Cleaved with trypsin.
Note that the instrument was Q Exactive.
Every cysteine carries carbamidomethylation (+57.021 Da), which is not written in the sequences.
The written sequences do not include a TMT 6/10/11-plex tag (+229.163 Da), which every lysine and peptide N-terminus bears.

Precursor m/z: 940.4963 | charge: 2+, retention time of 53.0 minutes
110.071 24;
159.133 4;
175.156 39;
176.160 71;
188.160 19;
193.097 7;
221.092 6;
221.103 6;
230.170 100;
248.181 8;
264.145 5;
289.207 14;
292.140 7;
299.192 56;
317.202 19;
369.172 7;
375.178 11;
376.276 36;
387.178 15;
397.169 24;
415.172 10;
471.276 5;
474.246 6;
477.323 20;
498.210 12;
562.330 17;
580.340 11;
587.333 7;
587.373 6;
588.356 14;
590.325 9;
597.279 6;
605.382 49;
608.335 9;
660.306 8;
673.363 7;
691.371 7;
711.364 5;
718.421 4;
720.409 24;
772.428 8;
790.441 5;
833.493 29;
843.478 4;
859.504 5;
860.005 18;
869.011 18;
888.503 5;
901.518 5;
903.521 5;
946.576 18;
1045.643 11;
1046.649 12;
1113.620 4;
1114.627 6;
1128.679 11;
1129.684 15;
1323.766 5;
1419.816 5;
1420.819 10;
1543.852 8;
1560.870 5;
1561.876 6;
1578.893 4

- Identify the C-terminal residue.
  K, lysine.

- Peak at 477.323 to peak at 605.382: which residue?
  The interval measures 128.059 and matches glutamine (Q), residue mass 128.059.

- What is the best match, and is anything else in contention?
  S(ph)PGHM(ox)VILDQTK - probable, 90%

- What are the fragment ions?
  110.071 imm(H) | 230.170 tag ion | 292.140 int. PGH | 369.172 a1 | 376.276 y1 | 397.169 b1 | 477.323 y2 | 587.373 y3-18 | 588.356 y3-17 | 590.325 b4-98 | 605.382 y3 | 720.409 y4 | 833.493 y5 | 946.576 y6 | 1045.643 y7 | 1046.649 y7 iso1 | 1128.679 y8-64 | 1419.816 y11-64

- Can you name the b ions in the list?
  b1.